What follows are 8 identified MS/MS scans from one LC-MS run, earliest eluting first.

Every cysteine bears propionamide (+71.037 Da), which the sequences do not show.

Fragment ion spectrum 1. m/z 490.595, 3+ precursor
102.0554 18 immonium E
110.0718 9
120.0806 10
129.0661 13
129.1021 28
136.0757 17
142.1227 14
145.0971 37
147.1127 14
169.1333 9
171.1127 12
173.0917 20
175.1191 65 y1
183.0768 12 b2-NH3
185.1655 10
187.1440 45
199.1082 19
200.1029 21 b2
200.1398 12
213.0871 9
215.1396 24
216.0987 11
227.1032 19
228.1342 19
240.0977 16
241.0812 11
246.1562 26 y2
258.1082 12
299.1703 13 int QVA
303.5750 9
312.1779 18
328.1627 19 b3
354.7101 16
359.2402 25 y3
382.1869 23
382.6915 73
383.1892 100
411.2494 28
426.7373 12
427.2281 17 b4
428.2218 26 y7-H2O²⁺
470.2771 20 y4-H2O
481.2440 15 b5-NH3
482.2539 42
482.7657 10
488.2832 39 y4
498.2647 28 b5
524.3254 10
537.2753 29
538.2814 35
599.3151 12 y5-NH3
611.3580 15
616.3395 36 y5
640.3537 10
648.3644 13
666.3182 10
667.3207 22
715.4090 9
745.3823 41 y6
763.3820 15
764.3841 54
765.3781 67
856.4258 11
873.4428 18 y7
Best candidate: AQQVAVQEQEIAR (0.99)
Monoisotopic mass: 1468.7634 Da
Protein match: Flotillin-1 (FLOT1, Q08DN8)

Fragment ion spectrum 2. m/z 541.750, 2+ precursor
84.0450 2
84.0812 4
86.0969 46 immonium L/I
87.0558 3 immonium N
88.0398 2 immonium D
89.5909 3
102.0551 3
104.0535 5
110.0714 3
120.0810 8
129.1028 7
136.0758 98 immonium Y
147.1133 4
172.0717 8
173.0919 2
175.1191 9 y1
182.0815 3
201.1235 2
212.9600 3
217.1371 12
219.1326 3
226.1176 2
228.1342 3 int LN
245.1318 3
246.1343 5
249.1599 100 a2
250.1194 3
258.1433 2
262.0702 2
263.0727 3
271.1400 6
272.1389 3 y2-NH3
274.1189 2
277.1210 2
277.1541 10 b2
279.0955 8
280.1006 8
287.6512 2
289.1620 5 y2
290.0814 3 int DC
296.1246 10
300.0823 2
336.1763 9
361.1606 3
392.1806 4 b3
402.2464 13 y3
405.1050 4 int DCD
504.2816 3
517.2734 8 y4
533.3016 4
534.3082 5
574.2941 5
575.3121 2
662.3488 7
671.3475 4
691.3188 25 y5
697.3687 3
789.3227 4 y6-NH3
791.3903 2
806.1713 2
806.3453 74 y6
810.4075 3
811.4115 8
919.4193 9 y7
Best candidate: YIDCDLNR (0.99)
Monoisotopic mass: 1081.4862 Da
Protein match: Aspartoacylase (ASPA, P46446)

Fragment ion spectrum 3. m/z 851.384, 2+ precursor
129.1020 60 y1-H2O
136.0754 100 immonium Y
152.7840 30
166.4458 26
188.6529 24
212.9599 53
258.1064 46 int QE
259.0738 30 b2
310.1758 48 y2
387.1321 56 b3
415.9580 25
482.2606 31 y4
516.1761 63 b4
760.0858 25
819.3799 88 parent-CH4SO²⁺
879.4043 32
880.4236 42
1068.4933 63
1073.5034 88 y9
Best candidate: (pyro)-QM(ox)QEIGHAYYTAYK (0.90)
Monoisotopic mass: 1700.7505 Da

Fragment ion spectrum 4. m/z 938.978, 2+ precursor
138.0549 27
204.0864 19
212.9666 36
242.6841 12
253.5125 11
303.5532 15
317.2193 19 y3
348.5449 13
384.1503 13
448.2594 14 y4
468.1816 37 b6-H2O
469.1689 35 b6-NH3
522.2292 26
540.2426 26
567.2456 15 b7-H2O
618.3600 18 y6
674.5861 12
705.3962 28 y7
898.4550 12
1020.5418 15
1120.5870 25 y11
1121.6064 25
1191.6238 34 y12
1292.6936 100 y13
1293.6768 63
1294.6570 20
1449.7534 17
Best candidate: EGGANGVTATNTVSGLMGLK (0.90)
Monoisotopic mass: 1875.9360 Da
Protein match: Dihydropyrimidine dehydrogenase [NADP(+)] (DPYD, Q28007)

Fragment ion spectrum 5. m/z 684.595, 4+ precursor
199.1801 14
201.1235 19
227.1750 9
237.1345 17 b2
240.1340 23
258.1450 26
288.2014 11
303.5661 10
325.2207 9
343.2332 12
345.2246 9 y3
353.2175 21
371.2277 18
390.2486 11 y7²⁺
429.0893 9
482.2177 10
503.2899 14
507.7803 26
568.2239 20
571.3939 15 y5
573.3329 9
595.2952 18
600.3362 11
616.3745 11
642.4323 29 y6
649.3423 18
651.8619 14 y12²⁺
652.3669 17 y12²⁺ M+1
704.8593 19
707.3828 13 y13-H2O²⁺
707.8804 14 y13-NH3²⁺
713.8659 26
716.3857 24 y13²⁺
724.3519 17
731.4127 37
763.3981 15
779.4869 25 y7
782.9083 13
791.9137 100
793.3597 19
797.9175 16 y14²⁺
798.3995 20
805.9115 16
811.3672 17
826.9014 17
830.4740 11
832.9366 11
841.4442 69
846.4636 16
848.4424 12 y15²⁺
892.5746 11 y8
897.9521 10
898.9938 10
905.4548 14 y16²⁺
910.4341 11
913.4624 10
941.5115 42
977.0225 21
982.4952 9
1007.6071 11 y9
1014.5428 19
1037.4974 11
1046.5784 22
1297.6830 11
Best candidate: HVM(ox)NLESVNTYEGTHDIHALILGR (0.95)
Monoisotopic mass: 2734.3497 Da
Protein match: Glutaryl-CoA dehydrogenase, mitochondrial (GCDH, Q2KHZ9)
Probable co-eluting peptide: VASLVGVEGGHSIDSSLGVLR (3+), giving 258.1450: b3 | 288.2014: y2 | 371.2277: b4 | 846.4636: y8 | 1046.5784: y10 | 1297.6830: y13

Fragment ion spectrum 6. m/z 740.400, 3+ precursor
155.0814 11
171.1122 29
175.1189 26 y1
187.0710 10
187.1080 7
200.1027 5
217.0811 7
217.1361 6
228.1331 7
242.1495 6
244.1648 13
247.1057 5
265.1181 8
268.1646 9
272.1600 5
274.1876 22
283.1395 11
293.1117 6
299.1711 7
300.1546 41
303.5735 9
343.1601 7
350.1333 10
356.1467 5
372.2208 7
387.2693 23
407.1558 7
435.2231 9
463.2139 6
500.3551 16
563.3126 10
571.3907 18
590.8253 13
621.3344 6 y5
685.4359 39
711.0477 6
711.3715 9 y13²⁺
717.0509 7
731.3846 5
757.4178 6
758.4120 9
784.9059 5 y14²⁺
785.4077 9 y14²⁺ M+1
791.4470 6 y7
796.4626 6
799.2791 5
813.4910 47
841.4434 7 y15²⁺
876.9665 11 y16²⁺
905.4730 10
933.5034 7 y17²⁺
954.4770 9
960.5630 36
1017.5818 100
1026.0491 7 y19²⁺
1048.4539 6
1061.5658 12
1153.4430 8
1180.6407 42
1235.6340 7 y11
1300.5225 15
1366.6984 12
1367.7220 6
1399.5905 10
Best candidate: APGQLALFSVSDKNGLVEFAR (0.90)
Monoisotopic mass: 2218.1746 Da
Protein match: Bifunctional purine biosynthesis protein ATIC (ATIC, Q0VCK0)

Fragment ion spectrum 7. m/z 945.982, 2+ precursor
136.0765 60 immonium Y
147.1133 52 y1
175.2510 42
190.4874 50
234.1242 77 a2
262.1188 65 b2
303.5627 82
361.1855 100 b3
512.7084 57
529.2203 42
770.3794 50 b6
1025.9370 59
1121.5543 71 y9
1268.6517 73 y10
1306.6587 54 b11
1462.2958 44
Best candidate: NFVYVFHTLGQYFQK (0.90)
Monoisotopic mass: 1889.9465 Da
Protein match: Transmembrane glycoprotein NMB (GPNMB, A0AAA9T0T2)

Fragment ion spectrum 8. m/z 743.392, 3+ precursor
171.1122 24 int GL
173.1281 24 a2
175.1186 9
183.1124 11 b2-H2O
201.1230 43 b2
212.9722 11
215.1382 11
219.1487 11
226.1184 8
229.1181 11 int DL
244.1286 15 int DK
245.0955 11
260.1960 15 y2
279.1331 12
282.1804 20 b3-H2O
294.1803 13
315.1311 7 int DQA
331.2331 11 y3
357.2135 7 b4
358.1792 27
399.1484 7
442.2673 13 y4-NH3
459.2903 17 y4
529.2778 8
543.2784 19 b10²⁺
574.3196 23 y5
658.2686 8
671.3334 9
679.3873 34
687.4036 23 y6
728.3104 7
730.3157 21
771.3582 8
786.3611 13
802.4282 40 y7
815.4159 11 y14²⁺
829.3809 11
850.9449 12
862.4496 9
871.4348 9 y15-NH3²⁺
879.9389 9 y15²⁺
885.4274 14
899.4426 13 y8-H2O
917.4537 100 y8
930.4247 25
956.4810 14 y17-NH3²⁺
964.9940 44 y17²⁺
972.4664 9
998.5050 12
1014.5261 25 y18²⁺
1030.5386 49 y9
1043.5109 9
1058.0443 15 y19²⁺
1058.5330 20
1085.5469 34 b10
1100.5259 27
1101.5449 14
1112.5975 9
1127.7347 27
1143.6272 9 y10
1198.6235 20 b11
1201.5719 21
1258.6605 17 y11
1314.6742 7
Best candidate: LSVGLEDKQDLLDDLDQALK (0.99)
Monoisotopic mass: 2227.1584 Da

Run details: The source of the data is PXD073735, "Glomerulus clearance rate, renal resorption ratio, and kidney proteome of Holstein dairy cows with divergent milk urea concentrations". Species sampled: Bos taurus. Conditions of this sample: strain: German Holstein; material: kidney cortex and medulla; medium: total mixed ration, 15% crude protein. The proteins were cleaved with trypsin. Instrument used: Q Exactive HF.